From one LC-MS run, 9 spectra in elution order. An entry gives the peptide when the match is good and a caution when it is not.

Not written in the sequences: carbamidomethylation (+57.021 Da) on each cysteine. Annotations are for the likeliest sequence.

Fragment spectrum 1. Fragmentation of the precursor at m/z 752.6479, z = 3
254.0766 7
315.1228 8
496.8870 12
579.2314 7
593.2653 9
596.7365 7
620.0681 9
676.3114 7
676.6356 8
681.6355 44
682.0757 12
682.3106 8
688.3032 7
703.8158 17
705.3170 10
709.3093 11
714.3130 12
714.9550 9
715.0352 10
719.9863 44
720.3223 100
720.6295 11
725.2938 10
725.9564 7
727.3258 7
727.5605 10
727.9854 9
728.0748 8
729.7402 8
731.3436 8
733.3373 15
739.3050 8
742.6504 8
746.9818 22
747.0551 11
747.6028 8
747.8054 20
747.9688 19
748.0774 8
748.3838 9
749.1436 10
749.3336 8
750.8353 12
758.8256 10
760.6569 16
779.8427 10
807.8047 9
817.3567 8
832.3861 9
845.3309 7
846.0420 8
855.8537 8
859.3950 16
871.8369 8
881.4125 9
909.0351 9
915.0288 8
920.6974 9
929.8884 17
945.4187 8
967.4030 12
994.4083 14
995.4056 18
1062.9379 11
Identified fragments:
m/z 719.9863: precursor-H3PO4+++
m/z 720.3223: precursor-H3PO4+++ isotope
m/z 725.2938: b13++
m/z 750.8353: y14++
m/z 929.8884: y18++
m/z 945.4187: y19-H3PO4++
m/z 994.4083: y19++
m/z 1062.9379: y20++
Best candidate: MHEGDEGPGHHHKPGLGEGT(ph)P
Confidence: 90%

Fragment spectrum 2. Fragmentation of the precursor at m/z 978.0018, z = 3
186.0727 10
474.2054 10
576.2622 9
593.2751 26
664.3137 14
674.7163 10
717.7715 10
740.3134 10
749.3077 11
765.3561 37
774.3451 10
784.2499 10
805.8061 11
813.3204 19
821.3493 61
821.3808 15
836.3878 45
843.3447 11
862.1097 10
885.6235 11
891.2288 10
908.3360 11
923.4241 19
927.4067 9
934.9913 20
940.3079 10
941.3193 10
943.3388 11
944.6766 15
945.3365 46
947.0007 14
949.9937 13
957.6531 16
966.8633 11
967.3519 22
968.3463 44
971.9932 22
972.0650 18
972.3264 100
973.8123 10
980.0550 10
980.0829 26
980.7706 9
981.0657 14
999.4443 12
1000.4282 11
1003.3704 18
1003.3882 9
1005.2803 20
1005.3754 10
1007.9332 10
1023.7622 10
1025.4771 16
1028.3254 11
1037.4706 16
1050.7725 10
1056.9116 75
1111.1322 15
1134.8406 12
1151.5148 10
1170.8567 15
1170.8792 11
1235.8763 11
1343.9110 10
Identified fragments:
m/z 576.2622: y11++
m/z 593.2751: y5
m/z 664.3137: y6
m/z 765.3561: y7
m/z 836.3878: y8
m/z 885.6235: y23+++
m/z 891.2288: b14++
m/z 923.4241: y9
m/z 945.3365: precursor-H3PO4+++
m/z 971.9932: precursor-H2O+++
m/z 972.3264: precursor-NH3+++
m/z 1005.2803: b16++
m/z 1037.4706: y10
m/z 1134.8406: b19++
m/z 1151.5148: y11
Best candidate: NYAES(ph)DHS(ph)EDEDNDNNSATAEESTK
Confidence: 40%
Other contenders: NY(ph)AES(ph)DHSEDEDNDNNSATAEESTK [30%]; NY(ph)AESDHS(ph)EDEDNDNNSATAEESTK [20%]
The doubt is over which residue is modified.

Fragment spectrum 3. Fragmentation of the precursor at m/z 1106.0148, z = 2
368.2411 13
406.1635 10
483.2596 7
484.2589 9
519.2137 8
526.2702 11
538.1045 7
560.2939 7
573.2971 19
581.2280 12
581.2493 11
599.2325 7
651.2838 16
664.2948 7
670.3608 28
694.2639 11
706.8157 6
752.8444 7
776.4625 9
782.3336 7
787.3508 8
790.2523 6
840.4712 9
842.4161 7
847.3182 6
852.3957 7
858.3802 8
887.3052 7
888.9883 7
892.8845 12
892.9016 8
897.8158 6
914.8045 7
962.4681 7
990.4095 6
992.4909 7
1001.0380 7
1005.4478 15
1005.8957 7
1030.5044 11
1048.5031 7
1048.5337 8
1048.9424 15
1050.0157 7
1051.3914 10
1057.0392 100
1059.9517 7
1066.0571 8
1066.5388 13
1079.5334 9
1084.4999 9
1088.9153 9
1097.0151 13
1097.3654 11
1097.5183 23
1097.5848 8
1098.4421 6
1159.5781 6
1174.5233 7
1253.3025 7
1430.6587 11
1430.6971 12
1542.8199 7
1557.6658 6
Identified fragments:
m/z 368.2411: b3-H3PO4
m/z 483.2596: b4-H3PO4
m/z 581.2493: b4
m/z 670.3608: y6
m/z 842.4161: y8
m/z 1057.0392: precursor-H3PO4++
m/z 1097.0151: precursor-H2O++
m/z 1097.5183: precursor-NH3++
m/z 1430.6971: y14
Best candidate: RKT(ph)DTVVESSVSGDHSGTLR
Confidence: 60%
Other contenders: RKTDT(ph)VVESSVSGDHSGTLR [10%]; RKTDTVVES(ph)SVSGDHSGTLR [5%]
The doubt is over which residue is modified.

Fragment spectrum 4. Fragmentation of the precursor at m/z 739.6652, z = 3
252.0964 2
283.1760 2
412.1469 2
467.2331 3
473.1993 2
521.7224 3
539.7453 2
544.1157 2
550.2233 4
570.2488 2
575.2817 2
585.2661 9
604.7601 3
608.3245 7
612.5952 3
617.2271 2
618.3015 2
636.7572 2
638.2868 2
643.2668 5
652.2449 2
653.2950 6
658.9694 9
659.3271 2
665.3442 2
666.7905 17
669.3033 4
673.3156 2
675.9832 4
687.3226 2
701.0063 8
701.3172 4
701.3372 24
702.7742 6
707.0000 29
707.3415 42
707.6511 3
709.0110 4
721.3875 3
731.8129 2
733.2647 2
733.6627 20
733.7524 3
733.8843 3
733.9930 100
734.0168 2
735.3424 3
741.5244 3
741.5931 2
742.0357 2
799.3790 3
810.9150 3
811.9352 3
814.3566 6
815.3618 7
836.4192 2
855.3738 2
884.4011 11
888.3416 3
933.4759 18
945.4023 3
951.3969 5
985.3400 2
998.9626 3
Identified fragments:
m/z 283.1760: internal PGK
m/z 412.1469: b4-H2O
m/z 467.2331: y8++
m/z 608.3245: y11++
m/z 665.3442: y12++
m/z 707.0000: precursor-H3PO4+++
m/z 721.3875: y6
m/z 733.6627: precursor-H2O+++
m/z 733.9930: precursor-NH3+++
m/z 810.9150: y14++
m/z 836.4192: y7
m/z 933.4759: y8
m/z 985.3400: b8-NH3
Best candidate: QDGES(ph)YKNPGKPDGVNYIR
Confidence: 75%
Other contenders: QDGESY(ph)KNPGKPDGVNYIR [15%]
The doubt is over which residue is modified.

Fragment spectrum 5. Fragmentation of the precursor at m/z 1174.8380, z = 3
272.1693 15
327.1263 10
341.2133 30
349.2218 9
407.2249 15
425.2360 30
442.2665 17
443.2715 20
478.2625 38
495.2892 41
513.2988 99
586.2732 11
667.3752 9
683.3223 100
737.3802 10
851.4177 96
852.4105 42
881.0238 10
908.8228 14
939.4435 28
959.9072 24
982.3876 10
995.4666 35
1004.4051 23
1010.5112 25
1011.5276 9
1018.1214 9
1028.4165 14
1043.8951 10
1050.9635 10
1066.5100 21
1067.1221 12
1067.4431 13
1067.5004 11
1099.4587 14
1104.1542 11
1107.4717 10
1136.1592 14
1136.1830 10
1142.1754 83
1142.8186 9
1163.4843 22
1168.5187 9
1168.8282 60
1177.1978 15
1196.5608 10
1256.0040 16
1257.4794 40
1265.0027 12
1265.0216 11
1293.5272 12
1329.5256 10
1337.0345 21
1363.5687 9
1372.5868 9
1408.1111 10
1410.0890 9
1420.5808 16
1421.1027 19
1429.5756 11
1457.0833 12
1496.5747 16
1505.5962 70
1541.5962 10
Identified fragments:
m/z 272.1693: y2
m/z 341.2133: b3
m/z 425.2360: b4-NH3
m/z 442.2665: b4
m/z 495.2892: b5-H2O
m/z 513.2988: b5
m/z 586.2732: y5
m/z 667.3752: b7
m/z 683.3223: y6
m/z 737.3802: b8-NH3
m/z 851.4177: y8
m/z 959.9072: b18++
m/z 982.3876: y18++
m/z 995.4666: y10
m/z 1010.5112: b11
m/z 1050.9635: b20-H3PO4++
m/z 1066.5100: y11
m/z 1142.1754: precursor-H3PO4+++
m/z 1168.8282: precursor-H2O+++
m/z 1256.0040: b23-NH3++
m/z 1420.5808: b27++
m/z 1457.0833: y27++
m/z 1496.5747: y28-H2O++
m/z 1505.5962: y28++
Best candidate: QVLTAPGSAGQPRS(ph)EDEDS(ph)LEEAGSPAPGPCPR
Confidence: 70%
Other contenders: QVLTAPGS(ph)AGQPRSEDEDS(ph)LEEAGSPAPGPCPR [15%]
The doubt is over which residue is modified.

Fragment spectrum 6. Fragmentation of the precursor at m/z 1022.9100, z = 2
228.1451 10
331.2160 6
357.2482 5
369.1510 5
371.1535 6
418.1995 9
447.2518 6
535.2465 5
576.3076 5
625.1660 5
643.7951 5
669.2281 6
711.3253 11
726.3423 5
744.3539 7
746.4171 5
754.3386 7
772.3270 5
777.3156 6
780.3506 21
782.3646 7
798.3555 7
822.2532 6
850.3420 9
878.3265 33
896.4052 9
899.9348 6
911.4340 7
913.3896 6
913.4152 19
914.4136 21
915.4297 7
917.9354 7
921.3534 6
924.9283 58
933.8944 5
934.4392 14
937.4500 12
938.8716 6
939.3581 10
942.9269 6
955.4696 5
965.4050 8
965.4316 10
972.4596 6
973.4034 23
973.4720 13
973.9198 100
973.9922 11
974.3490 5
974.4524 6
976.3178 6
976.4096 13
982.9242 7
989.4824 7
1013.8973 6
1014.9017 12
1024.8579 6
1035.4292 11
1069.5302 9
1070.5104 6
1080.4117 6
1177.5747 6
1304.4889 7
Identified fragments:
m/z 331.2160: y2
m/z 371.1535: b4
m/z 711.3253: b8-H3PO4
m/z 798.3555: internal PWDQDR
m/z 878.3265: b9-H3PO4
m/z 938.8716: y15++
m/z 972.4596: y7
m/z 973.9198: precursor-H3PO4++
m/z 976.3178: b9
m/z 1013.8973: precursor-H2O++
m/z 1069.5302: y8
Best candidate: APSDTGS(ph)LS(ph)PPWDQDRR
Confidence: 45%
Other contenders: APSDT(ph)GSLS(ph)PPWDQDRR [25%]; APS(ph)DTGSLS(ph)PPWDQDRR [10%]
The doubt is over which residue is modified.

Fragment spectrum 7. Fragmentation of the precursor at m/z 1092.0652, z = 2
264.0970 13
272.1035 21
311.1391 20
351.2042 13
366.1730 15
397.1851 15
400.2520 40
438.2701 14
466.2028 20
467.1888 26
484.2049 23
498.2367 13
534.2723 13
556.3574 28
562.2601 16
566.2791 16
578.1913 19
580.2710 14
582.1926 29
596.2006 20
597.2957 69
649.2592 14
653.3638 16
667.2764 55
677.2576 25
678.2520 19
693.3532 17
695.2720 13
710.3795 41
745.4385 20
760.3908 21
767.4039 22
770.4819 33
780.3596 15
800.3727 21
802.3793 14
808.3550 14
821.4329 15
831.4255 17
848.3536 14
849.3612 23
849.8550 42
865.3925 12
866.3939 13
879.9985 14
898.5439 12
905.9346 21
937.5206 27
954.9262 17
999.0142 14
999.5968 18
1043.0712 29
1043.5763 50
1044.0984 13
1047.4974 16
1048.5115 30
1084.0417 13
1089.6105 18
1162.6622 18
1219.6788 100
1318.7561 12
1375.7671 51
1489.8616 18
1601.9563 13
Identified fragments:
m/z 311.1391: b3-NH3
m/z 397.1851: b4-H3PO4
m/z 400.2520: y4
m/z 556.3574: y5
m/z 582.1926: b5
m/z 597.2957: b6-H3PO4
m/z 667.2764: a6
m/z 677.2576: b6-H2O
m/z 678.2520: b6-NH3
m/z 695.2720: b6
m/z 710.3795: b7-H3PO4
m/z 767.4039: b8-H3PO4
m/z 770.4819: y7
m/z 808.3550: b7
m/z 848.3536: b8-NH3
m/z 865.3925: b8
m/z 898.5439: y8
m/z 999.5968: y9
m/z 1043.0712: precursor-H3PO4++
m/z 1043.5763: precursor-H3PO4++ isotope
m/z 1162.6622: y10
m/z 1219.6788: y11
m/z 1318.7561: y12
m/z 1375.7671: y13
m/z 1601.9563: y15
Best candidate: VNNS(ph)SLIGVGYTQTLRPGVK
Confidence: 55%
Other contenders: VNNSS(ph)LIGVGYTQTLRPGVK [45%]
The doubt is over which residue is modified.

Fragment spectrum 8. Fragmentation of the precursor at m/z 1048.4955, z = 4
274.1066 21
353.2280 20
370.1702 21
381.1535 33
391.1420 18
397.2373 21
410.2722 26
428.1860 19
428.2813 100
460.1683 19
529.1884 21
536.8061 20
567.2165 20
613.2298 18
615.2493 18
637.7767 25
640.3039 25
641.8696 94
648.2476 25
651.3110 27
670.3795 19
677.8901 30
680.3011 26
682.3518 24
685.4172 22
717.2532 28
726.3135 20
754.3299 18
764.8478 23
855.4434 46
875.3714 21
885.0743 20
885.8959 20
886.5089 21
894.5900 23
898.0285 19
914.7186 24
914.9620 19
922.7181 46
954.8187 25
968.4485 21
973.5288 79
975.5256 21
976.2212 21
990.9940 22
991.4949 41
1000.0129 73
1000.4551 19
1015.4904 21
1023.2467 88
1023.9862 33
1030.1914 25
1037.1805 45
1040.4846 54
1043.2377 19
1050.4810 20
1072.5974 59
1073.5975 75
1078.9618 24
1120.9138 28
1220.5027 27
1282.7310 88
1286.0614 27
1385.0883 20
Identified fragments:
m/z 381.1535: internal HQD
m/z 391.1420: b4
m/z 410.2722: y4-H2O
m/z 428.2813: y4
m/z 460.1683: b5-H2O
m/z 536.8061: y10++
m/z 641.8696: y12++
m/z 648.2476: b7-H2O
m/z 685.4172: y6
m/z 886.5089: y8
m/z 973.5288: y9
m/z 976.2212: y37++++
m/z 1023.9862: precursor-H3PO4++++
m/z 1072.5974: y10
m/z 1073.5975: y10 isotope
m/z 1282.7310: y12
Best candidate: SSDTSSTS(ph)PLNSSASQEELHQDEGLVAAPIVSNSEKPIAK
Confidence: 20%
Other contenders: SSDTS(ph)STSPLNSSASQEELHQDEGLVAAPIVSNSEKPIAK [5%]; SSDTSSTSPLNS(ph)SASQEELHQDEGLVAAPIVSNSEKPIAK [5%]; SSDTSSTSPLNSS(ph)ASQEELHQDEGLVAAPIVSNSEKPIAK [5%]
The doubt is over which residue is modified.

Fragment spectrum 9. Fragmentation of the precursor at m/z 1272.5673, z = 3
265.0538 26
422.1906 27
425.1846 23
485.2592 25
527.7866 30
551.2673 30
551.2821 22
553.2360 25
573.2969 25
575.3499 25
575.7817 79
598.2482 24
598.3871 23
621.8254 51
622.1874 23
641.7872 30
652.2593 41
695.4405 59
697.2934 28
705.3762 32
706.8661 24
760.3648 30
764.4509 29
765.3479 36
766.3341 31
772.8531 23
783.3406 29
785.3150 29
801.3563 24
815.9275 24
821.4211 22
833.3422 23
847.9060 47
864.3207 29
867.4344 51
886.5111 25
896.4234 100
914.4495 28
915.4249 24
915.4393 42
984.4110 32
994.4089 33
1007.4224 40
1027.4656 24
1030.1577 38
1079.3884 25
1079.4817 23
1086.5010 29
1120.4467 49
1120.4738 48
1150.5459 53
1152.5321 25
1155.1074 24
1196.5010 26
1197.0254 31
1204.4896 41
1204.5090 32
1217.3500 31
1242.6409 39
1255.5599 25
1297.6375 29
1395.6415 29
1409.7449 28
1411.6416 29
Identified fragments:
m/z 575.7817: y10++
m/z 783.3406: b8-H2O
m/z 801.3563: b8
m/z 886.5111: y8
m/z 896.4234: b9-H2O
m/z 914.4495: b9
m/z 1079.4817: y21-H3PO4++
m/z 1150.5459: y10
Best candidate: EGSLGDELLPLGYSEPEQQEGAS(ph)AGAPS(ph)PTLELASR
Confidence: 30%
Other contenders: EGSLGDELLPLGYS(ph)EPEQQEGASAGAPS(ph)PTLELASR [15%]
The doubt is over which residue is modified.

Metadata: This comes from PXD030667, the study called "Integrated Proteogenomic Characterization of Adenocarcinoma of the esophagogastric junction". Source species: Homo sapiens. Protein digestion was performed with trypsin. The measurements were made on autoflex.